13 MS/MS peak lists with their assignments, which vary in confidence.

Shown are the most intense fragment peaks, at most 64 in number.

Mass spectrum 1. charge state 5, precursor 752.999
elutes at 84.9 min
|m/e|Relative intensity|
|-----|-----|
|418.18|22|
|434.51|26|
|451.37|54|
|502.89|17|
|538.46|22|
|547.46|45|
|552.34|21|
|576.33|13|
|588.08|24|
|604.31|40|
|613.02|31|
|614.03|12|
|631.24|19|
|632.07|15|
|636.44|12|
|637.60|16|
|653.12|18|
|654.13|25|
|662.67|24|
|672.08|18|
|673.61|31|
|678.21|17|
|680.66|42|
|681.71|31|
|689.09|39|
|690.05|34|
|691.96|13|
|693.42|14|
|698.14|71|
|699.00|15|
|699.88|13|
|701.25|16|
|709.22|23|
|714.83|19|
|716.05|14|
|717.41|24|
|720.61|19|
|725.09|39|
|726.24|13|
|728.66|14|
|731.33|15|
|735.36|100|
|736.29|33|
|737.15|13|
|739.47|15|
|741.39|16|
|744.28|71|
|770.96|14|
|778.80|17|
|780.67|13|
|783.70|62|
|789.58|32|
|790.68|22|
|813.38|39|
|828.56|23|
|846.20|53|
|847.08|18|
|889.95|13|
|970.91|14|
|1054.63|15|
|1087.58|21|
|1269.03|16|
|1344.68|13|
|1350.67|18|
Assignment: [+304.2071]-TAELSVVSTSVISEQSEQSVAVMPEPSMTK[+304.2071] as its M+1 isotope (likely)
Annotation:
451.37: y_1
547.46: y_7++
552.34: y_2
613.02: y_8++
698.14: y_10++
1269.03: b_22++

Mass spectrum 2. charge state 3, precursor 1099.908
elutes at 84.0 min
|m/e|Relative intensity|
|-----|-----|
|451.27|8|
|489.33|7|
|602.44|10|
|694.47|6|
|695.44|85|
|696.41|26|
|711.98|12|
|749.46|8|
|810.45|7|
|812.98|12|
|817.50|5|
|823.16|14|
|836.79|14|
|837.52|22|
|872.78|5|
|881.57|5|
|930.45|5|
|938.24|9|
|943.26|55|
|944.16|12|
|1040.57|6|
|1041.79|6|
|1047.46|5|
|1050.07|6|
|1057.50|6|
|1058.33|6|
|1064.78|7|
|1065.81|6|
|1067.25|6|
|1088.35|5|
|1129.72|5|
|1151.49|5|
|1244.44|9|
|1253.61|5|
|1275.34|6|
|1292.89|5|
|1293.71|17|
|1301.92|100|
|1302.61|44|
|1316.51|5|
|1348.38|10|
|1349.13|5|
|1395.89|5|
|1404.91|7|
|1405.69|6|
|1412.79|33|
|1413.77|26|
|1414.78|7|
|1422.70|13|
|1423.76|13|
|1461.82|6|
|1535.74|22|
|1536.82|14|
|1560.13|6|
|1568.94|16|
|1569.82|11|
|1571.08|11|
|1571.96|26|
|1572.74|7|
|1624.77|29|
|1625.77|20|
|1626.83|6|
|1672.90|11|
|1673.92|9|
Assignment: [+304.2071]-ALLFSNNTQELHPDPFQTEDPFK[+304.2071] as its M+1 isotope (probable) or [+304.2071]-ALLFSNNTQ[+0.9840]ELHPDPFQTEDPFK[+304.2071] (unlikely)
PTMs: a TMTpro tag on the N-terminus and a TMTpro tag on K23
Annotation (top candidate):
451.27: y_1
489.33: b_2
602.44: b_3
695.44: y_3
696.41: y_3 13C
749.46: b_4
810.45: y_4
812.98: y_11++
836.79: b_12++
881.57: y_12++
938.24: y_13++
943.26: b_14++
1040.57: y_6
1057.50: y_15-H2O++
1244.44: b_19++
1293.71: b_9
1301.92: b_20++
1348.38: y_20++
1412.79: y_9
1413.77: y_9 13C
1422.70: b_10
1423.76: b_22++
1535.74: b_11
1536.82: b_11 13C
1624.77: y_11
1625.77: y_11 13C
1672.90: b_12
1673.92: b_12 13C

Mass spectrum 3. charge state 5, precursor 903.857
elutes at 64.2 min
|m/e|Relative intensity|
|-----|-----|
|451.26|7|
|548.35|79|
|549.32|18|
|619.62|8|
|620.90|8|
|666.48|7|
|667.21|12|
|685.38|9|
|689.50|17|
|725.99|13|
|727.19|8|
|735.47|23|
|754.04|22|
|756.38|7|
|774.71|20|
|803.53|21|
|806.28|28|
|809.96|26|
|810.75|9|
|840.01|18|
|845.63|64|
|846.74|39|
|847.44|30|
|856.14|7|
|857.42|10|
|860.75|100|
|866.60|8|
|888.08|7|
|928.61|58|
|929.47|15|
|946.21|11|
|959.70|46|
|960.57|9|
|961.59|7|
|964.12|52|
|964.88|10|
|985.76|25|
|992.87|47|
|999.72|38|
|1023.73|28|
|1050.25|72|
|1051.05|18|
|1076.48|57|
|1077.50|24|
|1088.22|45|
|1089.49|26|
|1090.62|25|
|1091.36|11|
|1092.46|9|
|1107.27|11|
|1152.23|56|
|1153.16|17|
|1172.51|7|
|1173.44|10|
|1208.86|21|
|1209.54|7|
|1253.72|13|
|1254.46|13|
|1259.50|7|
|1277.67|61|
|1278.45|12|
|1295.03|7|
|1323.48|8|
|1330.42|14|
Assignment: [+304.2071]-ATEEPEDVRSEAALDQEQITAAYSVEHNQLEAHPK[+304.2071] as its M+1 isotope (likely) or [+304.2071]-ATEEPEDVRSEAALDQEQ[+0.9840]ITAAYSVEHNQLEAHPK[+304.2071] (unlikely) or [+304.2071]-ATEEPEDVRSEAALDQ[+0.9840]EQITAAYSVEHNQLEAHPK[+304.2071] (unlikely)
Annotation (top candidate):
451.26: y_1
548.35: y_2
549.32: y_2 13C
620.90: y_8++
666.48: b_9++
685.38: y_3
689.50: y_9++
735.47: b_4
754.04: y_10++
756.38: y_4
803.53: y_11++
809.96: b_12++
845.63: b_13++
866.60: y_20+++
928.61: y_13++
959.70: b_15++
964.12: y_14++
999.72: y_15++
1023.73: b_16++
1050.25: y_16++
1076.48: b_7
1077.50: b_7 13C
1088.22: b_17++
1152.23: b_18++
1208.86: b_19++
1253.72: b_31+++
1259.50: b_20++
1277.67: b_32+++
1295.03: b_21++
1330.42: b_22++

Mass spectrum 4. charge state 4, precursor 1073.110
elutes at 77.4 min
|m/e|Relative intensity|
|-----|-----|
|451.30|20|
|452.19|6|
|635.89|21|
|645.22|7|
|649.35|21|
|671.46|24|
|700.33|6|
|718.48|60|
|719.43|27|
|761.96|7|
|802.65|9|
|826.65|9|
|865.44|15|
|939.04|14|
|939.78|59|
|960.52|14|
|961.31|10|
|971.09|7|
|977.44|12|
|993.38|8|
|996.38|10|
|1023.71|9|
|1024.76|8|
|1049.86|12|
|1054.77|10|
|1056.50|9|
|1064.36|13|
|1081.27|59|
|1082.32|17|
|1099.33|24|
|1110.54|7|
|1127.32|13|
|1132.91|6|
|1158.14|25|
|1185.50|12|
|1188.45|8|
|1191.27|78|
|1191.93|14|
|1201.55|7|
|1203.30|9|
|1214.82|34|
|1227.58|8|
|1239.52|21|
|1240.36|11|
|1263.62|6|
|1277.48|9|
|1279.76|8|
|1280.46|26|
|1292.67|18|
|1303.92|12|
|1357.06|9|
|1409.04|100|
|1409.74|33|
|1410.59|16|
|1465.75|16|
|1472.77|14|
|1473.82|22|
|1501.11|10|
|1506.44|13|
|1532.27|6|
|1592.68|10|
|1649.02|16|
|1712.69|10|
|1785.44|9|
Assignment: [+304.2071]-GSLGATGEIK[+304.2071]GPTVGGGLPGIGVQGLEGNLQM[+15.9949]PGIK[+304.2071] as its M+1 isotope (probable)
PTMs: a TMTpro tag on the N-terminus, a TMTpro tag on K10, oxidation on M32 and a TMTpro tag on K36
Annotation:
451.30: y_1
452.19: y_1 13C
700.33: y_4-H2O
718.48: y_4
719.43: y_4 13C
761.96: b_10++
865.44: y_5
939.04: b_14++
977.44: b_8
993.38: y_6
996.38: b_16++
1081.27: b_18++
1158.14: b_20++
1214.82: b_21++
1277.48: y_9
1292.67: b_23++
1357.06: b_24++
1506.44: b_27++
1712.69: b_31++

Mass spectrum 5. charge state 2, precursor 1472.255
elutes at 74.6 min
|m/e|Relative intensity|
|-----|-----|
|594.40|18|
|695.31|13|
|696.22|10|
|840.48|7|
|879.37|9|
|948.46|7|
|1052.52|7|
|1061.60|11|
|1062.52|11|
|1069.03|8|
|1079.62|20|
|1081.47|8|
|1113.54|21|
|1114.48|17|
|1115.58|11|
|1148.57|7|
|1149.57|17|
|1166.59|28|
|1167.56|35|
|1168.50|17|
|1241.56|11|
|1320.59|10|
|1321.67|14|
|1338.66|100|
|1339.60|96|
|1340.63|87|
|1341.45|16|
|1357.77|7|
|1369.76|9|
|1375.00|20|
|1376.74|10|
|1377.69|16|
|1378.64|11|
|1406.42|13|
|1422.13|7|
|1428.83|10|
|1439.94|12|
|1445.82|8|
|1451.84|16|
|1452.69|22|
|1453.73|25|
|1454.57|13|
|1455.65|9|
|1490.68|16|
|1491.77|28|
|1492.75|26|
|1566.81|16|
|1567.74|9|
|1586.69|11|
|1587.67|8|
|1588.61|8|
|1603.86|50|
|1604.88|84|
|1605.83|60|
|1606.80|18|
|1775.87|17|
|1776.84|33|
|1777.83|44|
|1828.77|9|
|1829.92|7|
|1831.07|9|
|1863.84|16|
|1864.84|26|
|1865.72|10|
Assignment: [+304.2071]-SSDTPSSLSPLNLPGAGSEMEEK[+304.2071] as its M+2 isotope (possible) or [+304.2071]-SSDTPSSLSPLN[+0.9840]LPGAGSEMEEK[+304.2071] as its M+1 isotope (unlikely)
Annotation (top candidate):
594.40: b_3
695.31: b_4
840.48: y_4
879.37: b_6
948.46: b_7-H2O
1061.60: b_8-H2O
1062.52: b_8-NH3
1079.62: b_8
1113.54: y_7
1114.48: y_7 13C
1148.57: b_9-H2O
1149.57: b_9-NH3
1166.59: b_9
1167.56: y_8-NH3
1168.50: y_8-NH3 13C
1241.56: y_9
1320.59: y_10-H2O
1321.67: y_10-NH3
1338.66: y_10
1339.60: y_10 13C
1376.74: b_11
1451.84: y_11
1490.68: b_12
1603.86: b_13
1775.87: y_14

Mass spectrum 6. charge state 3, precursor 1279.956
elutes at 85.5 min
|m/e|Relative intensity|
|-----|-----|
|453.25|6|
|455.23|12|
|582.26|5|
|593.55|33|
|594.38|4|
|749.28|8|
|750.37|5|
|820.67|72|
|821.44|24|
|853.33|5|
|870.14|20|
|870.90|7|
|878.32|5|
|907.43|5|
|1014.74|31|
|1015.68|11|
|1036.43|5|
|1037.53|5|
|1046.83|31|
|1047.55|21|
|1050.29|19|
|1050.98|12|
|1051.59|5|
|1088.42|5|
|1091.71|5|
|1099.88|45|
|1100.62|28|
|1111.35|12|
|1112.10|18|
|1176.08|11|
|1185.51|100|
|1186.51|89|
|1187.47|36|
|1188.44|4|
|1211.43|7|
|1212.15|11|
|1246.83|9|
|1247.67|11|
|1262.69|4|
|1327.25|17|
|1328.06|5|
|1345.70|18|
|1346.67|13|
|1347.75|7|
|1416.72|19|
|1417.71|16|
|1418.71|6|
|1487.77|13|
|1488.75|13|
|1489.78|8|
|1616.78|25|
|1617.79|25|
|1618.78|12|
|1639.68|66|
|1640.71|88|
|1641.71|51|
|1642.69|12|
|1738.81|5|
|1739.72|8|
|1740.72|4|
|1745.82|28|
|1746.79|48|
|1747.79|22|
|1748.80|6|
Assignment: [+304.2071]-LGLGIDEDEVAAEEPN[+0.9840]AAVPDEIPPLEGDEDASR (possible)
Annotation:
593.55: y_11++
749.28: y_7
750.37: y_7 13C
820.67: y_15++
870.14: y_16++
878.32: y_8
1014.74: b_17++
1046.83: y_20++
1050.29: b_18++
1088.42: y_10
1099.88: b_19++
1111.35: y_21++
1176.08: y_22++
1185.51: y_11
1186.51: y_11 13C
1211.43: y_23++
1327.25: b_23++
1345.70: b_10
1346.67: b_10 13C
1416.72: b_11
1417.71: b_11 13C
1487.77: b_12
1488.75: b_12 13C
1616.78: b_13
1617.79: b_13 13C
1639.68: y_15
1738.81: y_16
1745.82: b_14

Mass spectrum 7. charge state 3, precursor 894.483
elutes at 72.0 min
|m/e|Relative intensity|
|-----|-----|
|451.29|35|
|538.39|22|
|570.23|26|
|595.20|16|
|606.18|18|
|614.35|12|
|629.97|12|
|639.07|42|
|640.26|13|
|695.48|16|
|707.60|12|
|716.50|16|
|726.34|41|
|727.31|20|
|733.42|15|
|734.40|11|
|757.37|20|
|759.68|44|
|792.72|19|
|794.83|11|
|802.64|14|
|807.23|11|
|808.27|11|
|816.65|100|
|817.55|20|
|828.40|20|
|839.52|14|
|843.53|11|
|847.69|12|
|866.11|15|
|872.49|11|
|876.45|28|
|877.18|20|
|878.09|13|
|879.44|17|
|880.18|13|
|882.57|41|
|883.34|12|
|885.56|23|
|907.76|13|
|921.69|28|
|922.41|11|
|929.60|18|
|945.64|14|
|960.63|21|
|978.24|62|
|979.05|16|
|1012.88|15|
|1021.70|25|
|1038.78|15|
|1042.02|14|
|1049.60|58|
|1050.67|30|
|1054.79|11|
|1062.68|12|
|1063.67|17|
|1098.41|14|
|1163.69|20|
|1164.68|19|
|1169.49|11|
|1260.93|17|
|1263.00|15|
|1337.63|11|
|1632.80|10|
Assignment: [+304.2071]-EVLQC[+45.9877]HESLQNPLLSTSK[+304.2071] as its M+1 isotope (confident)
PTMs: a TMTpro tag on the N-terminus, methylthio (MMTS) blocking on C5 and a TMTpro tag on K18
Annotation:
451.29: y_1
538.39: y_2
595.20: b_7++
639.07: b_8++
695.48: b_9++
726.34: y_4
727.31: y_4 13C
757.37: b_4-NH3
759.68: b_10++
816.65: b_11++
839.52: y_5
879.44: y_13++
921.69: b_13++
978.24: b_14++
1021.70: b_15++
1049.60: y_7
1050.67: y_7 13C
1163.69: y_8

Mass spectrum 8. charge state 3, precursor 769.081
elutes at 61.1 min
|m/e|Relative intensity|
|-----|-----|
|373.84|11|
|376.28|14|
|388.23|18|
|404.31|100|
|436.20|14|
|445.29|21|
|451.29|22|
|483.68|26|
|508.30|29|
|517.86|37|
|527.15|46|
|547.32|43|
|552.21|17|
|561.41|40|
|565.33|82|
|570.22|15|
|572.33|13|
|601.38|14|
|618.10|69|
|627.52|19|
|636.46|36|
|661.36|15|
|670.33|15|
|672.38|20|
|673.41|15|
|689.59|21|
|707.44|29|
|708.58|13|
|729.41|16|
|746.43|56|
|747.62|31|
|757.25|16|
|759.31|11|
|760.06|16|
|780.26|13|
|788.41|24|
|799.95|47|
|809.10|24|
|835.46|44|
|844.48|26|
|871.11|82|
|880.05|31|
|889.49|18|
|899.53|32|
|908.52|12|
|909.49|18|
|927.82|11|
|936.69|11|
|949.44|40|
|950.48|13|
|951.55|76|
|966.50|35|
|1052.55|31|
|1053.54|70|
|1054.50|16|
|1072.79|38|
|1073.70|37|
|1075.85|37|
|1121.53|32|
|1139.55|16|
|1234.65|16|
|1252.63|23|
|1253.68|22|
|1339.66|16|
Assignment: no confident match

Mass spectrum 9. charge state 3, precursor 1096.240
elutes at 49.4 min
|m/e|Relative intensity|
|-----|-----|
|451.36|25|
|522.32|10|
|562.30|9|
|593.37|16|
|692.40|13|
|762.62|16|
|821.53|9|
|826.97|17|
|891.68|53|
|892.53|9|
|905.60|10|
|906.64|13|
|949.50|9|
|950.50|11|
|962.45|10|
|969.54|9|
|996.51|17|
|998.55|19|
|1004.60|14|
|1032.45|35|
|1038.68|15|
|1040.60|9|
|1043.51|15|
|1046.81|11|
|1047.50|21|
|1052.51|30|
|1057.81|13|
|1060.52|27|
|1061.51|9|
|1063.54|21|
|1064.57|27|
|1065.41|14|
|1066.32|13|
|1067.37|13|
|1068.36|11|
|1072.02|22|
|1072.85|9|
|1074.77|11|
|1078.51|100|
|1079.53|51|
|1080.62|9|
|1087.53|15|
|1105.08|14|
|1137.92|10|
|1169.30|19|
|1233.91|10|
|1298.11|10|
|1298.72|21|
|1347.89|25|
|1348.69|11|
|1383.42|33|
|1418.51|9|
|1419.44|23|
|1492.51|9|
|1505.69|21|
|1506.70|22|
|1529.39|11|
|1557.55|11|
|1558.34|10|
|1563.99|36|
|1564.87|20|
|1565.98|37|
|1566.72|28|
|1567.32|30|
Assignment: [+304.2071]-KEAAEEK[+304.2071]EEEPEAEEEEVAAK[+304.2071] (likely) or K[+304.2071]EAAEEK[+304.2071]EEEPEAEEEEVAAK[+304.2071] (unlikely)
Annotation (top candidate):
451.36: y_1
522.32: y_2
562.30: b_2
593.37: y_3
692.40: y_4
762.62: b_8++
821.53: y_5
826.97: b_9++
891.68: b_10++
950.50: y_6
962.45: b_6
1004.60: b_12++
1169.30: b_15++
1233.91: b_16++
1298.11: b_17++
1347.89: b_18++
1383.42: b_19++
1418.51: b_20++ or y_20-H2O++
1505.69: y_11
1506.70: b_8-NH3

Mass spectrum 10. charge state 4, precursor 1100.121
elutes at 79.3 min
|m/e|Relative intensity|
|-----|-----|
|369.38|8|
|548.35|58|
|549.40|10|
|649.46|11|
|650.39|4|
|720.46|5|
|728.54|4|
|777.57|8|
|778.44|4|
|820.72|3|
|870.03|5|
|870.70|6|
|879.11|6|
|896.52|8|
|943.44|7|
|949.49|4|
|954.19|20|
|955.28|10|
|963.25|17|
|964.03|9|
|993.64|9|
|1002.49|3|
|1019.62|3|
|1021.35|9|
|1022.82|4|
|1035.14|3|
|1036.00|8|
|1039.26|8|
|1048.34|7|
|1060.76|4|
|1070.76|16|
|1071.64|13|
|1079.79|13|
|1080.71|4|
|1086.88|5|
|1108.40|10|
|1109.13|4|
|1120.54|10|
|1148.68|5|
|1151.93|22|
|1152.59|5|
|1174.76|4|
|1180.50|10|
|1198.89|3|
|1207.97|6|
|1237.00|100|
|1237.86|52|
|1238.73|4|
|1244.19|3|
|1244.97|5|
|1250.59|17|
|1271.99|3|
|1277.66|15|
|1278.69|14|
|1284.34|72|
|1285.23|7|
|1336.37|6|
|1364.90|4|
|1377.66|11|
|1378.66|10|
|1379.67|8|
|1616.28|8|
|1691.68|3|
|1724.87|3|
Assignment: [+304.2071]-K[+304.2071]PPPGSLAVTTVGATTAGSGLPTGSTSNIFAATGATPK[+304.2071] as its M+1 isotope (probable)
PTMs: a TMTpro tag on the N-terminus, a TMTpro tag on K1 and a TMTpro tag on K38
Annotation:
369.38: b_1++
548.35: y_2
549.40: y_2 13C
649.46: y_3
650.39: y_3 13C
720.46: y_4
728.54: b_9++
777.57: y_5
778.44: y_5 13C
879.11: b_12++
949.49: y_7
963.25: y_17++
993.64: b_15++
1002.49: y_8-H2O
1019.62: y_18++
1039.26: y_19-H2O++
1048.34: y_19++
1070.76: b_17-H2O++
1079.79: b_17++
1108.40: b_18++
1120.54: y_21++
1151.93: b_19++
1180.50: b_20++
1237.00: b_21++
1377.66: y_11-NH3
1378.66: y_11-NH3 13C

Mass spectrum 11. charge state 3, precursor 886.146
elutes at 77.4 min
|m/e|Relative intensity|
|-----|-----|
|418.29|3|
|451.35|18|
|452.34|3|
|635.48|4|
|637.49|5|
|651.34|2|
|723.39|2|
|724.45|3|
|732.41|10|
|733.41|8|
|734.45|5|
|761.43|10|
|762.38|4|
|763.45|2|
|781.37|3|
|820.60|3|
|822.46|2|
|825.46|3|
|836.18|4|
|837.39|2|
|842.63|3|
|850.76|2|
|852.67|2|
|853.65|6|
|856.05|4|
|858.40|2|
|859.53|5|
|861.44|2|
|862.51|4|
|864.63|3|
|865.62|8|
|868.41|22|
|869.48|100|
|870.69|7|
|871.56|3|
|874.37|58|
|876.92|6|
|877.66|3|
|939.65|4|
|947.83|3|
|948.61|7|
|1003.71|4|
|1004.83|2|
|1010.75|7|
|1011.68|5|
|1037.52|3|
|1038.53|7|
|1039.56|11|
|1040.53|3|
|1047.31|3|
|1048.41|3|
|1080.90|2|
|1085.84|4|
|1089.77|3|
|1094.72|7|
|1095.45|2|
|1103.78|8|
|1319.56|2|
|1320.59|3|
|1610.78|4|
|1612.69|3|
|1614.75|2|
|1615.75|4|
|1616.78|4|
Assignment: [+304.2071]-DIAARNC[+45.9877]LLTC[+45.9877]PGPGRVAK[+304.2071] as its M+1 isotope (possible)
Annotation:
451.35: y_1
452.34: y_1 13C
856.05: y_13++
1085.84: y_8
1094.72: b_7

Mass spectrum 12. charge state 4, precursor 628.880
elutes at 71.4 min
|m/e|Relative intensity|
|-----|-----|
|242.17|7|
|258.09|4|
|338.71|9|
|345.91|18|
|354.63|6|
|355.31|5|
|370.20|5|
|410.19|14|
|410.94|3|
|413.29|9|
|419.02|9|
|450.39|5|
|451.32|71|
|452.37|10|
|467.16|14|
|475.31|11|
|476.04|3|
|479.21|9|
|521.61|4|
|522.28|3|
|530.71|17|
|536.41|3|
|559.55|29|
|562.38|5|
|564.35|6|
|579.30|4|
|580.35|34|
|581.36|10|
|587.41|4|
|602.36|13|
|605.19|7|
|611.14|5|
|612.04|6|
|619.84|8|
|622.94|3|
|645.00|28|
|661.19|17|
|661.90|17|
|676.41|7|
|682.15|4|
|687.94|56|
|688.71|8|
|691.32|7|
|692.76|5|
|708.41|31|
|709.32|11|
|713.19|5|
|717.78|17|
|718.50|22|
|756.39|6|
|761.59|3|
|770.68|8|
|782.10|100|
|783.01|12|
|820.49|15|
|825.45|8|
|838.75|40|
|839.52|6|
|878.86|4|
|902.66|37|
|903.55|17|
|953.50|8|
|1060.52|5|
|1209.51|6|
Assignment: [+304.2071]-AQQVLHLQVLQLQQEK[+304.2071] as its M+1 isotope (confident)
PTMs: a TMTpro tag on the N-terminus and a TMTpro tag on K16
Annotation:
419.02: y_4++
451.32: y_1
452.37: y_1 13C
475.31: y_5++
562.38: y_2-H2O
580.35: y_2
581.36: y_2 13C
612.04: b_8++
661.19: b_9++
691.32: y_3-NH3
708.41: y_3
709.32: y_3 13C
717.78: b_10++
782.10: b_11++
838.75: b_12++
902.66: b_13++

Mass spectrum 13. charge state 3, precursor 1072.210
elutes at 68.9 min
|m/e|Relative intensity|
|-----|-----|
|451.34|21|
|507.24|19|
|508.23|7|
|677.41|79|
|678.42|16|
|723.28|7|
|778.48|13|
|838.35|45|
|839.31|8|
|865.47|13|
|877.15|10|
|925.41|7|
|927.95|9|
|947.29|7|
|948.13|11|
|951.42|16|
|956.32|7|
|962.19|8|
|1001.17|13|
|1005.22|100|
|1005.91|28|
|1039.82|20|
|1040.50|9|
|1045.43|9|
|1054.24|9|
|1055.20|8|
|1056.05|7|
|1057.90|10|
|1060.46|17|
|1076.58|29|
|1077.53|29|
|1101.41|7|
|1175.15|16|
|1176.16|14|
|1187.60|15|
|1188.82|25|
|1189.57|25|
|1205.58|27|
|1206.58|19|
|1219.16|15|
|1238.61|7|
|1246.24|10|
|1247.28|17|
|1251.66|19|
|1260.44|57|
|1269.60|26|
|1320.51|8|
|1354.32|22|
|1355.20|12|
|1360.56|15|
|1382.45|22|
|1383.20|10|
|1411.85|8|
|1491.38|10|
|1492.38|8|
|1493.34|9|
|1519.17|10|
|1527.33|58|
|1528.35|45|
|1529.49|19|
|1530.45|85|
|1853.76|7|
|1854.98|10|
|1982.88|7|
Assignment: [+304.2071]-SDSEDIC[+45.9877]LFTK[+304.2071]DEPNSTPEK[+304.2071] as its M+1 isotope (confident)
PTMs: a TMTpro tag on the N-terminus, methylthio (MMTS) blocking on C7, a TMTpro tag on K11 and a TMTpro tag on K20
Annotation:
451.34: y_1
507.24: b_2
508.23: b_2 13C
677.41: y_3
678.42: y_3 13C
723.28: b_4
778.48: y_4
838.35: b_5
839.31: b_5 13C
865.47: y_5
877.15: y_10++
927.95: y_11++
947.29: b_11++
951.42: b_6
1001.17: y_12++
1005.22: b_12++
1057.90: y_13++
1060.46: b_13-H2O++
1076.58: y_7
1175.15: b_15++
1187.60: y_8-H2O
1188.82: y_15++
1205.58: y_8
1206.58: y_8 13C
1246.24: y_16++
1260.44: b_17-H2O++ or b_17-NH3++
1269.60: b_17++
1320.51: y_9
1354.32: y_18++
1360.56: b_9
1382.45: b_19++
1411.85: y_19++

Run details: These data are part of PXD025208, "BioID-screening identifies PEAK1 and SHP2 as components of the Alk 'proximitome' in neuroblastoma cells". The sample derives from Homo sapiens. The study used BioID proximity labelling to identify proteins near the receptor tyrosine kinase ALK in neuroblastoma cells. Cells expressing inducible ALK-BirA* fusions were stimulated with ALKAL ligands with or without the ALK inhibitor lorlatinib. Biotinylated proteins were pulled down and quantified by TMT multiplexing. Sample details: strain: neuroblastoma cell line expressing inducible ALK-BirA*; material: cells; extract: streptavidin pull-down of biotinylated proteins. Protease: trypsin. Fragmentation was carried out by CID, with Orbitrap Fusion Lumos as the instrument. Fragment m/z values are accurate only to about 0.5.